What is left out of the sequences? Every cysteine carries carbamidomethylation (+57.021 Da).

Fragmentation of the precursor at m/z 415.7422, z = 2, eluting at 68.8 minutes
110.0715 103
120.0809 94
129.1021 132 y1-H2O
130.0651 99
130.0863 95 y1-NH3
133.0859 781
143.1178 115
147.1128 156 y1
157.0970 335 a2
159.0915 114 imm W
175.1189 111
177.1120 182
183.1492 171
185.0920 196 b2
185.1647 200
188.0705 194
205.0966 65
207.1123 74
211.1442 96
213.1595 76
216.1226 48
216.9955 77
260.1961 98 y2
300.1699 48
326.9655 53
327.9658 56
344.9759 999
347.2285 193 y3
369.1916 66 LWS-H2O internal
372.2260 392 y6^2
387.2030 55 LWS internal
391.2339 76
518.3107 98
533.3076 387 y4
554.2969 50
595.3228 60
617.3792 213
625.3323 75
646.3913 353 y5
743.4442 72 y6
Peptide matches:
#1 SPLWSLK (0.99)
PTMs: none | Monoisotopic mass: 829.4698 Da | Mass error: +0.1 ppm | Source protein: Uncharacterized conserved protein (A0A0F7ST30) | Order not shown by the fragments: none

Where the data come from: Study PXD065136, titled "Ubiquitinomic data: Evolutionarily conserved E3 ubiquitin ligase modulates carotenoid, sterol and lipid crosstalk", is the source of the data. Sample: Phaffia rhodozyma. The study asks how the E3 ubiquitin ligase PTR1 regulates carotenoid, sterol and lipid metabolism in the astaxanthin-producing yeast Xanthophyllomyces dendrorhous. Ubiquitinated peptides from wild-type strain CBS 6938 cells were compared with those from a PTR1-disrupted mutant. The sample: strain: CBS 6938; material: cells; time: 12 h culture; extract: K-ε-GG ubiquitin remnant peptide enrichment. Proteins were digested with trypsin. Instrument used: Q Exactive HF-X. Fragmentation used: HCD.